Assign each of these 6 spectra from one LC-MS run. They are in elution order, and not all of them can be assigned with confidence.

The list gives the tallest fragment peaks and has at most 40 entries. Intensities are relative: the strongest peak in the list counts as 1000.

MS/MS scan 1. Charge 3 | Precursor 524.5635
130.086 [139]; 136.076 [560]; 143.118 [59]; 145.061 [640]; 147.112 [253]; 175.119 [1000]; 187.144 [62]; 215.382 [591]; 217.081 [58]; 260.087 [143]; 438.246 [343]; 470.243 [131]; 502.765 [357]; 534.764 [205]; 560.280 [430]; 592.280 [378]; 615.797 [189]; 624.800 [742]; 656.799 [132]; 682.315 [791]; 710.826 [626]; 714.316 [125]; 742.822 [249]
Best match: SGN[+0.9840]EDEFRNM[+15.9949]VTR (99%)
Precursor error: +0.3 ppm
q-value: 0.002
Measured neutral mass: 1570.669 Da
Fragment assignments:
mz,ion
145.06,b2
175.12,y1
260.09,b3
438.25,y7-CH4SO++
470.24,y7++
502.77,y8-CH4SO++
534.76,y8++
560.28,y9-CH4SO++
592.28,y9++
624.80,y10-CH4SO++
656.80,y10++
682.32,y11-CH4SO++
710.83,y12-CH4SO++
714.32,y11++
742.82,y12++

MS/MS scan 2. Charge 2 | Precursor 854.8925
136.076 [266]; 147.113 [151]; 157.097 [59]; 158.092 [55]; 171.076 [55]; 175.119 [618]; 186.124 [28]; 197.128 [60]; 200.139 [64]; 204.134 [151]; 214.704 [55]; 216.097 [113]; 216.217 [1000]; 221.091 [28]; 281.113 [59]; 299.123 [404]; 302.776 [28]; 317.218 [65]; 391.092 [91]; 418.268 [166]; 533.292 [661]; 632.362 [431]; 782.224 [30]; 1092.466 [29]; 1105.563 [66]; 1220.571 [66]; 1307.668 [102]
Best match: QSSGEN[+0.9840]C[+57.0215]DVVVN[+0.9840]TLGK (95%)
Precursor error: +4.9 ppm
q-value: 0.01
Measured neutral mass: 1707.770 Da
Fragment assignments:
mz,ion
147.11,y1
186.12,y2-H2O
204.13,y2
216.10,b2
317.22,y3
391.09,N[+0.9840]C[+57.0215]D internal
418.27,y4
533.29,y5
632.36,y6
1105.56,y10
1220.57,y11

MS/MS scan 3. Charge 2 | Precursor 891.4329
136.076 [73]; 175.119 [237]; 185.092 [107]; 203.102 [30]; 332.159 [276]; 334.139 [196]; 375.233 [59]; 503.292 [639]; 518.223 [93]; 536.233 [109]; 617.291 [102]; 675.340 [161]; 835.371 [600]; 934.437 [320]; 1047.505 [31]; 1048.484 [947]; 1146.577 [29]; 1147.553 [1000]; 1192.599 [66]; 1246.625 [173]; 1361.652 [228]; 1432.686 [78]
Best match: TTFAN[+0.9840]VVNVC[+57.0215]GN[+0.9840]QSIR (85%); alternatively TTFAN[+0.9840]VVNVC[+57.0215]GNQ[+0.9840]SIR (15%)
Localization is not certain.
Precursor error: +5.5 ppm
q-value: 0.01
Measured neutral mass: 1780.851 Da
Fragment assignments for the leading candidate:
mz,ion
175.12,y1
185.09,b2-H2O
203.10,b2
332.16,b3-H2O
334.14,FAN[+0.9840] internal
375.23,y3
503.29,y4
518.22,b5-H2O
536.23,b5
617.29,b6-H2O
675.34,y6
835.37,y7
934.44,y8
1048.48,y9
1147.55,y10
1246.63,y11
1361.65,y12
1432.69,y13

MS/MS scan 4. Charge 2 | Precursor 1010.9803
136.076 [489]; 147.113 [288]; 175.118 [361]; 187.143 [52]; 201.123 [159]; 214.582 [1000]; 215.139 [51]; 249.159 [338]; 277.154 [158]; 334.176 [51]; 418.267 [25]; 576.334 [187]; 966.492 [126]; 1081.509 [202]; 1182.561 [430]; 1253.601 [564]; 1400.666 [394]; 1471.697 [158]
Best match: no reliable match
Measured neutral mass: 2019.946 Da

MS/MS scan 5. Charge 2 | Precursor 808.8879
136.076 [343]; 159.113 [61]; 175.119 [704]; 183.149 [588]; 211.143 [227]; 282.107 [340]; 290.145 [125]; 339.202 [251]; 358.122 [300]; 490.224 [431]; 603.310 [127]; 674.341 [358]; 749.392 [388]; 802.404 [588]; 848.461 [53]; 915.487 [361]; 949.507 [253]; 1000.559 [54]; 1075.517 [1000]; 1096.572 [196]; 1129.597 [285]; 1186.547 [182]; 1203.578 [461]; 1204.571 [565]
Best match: DSPIQC[+57.0215]IQAIAEN[+0.9840]R with an M+1 precursor (85%); alternatively something else (15%)
Measured neutral mass: 1615.761 Da (M+1 peak)
Fragment assignments:
mz,ion
175.12,y1
183.15,PI-CO internal
211.14,PI internal
282.11,b3-H2O
290.15,y2
339.20,PIQ internal
490.22,y4
603.31,y5
674.34,y6
802.40,y7
915.49,y8
1075.52,y9
1186.55,y10-NH3
1203.58,y10
1204.57,y10 isotope

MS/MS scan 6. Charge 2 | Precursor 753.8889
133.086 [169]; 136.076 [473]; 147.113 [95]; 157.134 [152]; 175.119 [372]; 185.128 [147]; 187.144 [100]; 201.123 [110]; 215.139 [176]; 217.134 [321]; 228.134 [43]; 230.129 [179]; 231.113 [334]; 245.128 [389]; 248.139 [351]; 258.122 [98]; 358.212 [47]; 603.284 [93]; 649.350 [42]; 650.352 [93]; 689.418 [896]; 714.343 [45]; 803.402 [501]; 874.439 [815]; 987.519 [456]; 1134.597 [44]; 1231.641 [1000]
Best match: QFPFLASIQN[+0.9840]QGR (35%); alternatively QFPFLASIQNQ[+0.9840]GR (30%); alternatively QFPFLASIQ[+0.9840]NQGR (30%)
Localization is not certain.
Measured neutral mass: 1505.763 Da
Fragment assignments for the leading candidate:
mz,ion
157.13,LA-CO internal
175.12,y1
185.13,LA internal
201.12,SI internal
217.13,FP-CO internal
245.13,FP internal
248.14,a2
258.12,b2-H2O
358.21,PFL internal
603.28,y5
803.40,y7
874.44,y8
987.52,y9
1134.60,y10
1231.64,y11

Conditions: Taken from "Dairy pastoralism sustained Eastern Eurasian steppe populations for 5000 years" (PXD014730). Biological source: Homo sapiens. Dental calculus demineralized, proteins extracted with a modified SP3 protocol, digested and analysed by LC-MS/MS on a Thermo Q Exactive. The sample: material: dental calculus; extract: demineralized, SP3 protein extraction. Proteolysis: trypsin. Tandem mass spectra were obtained on Q Exactive.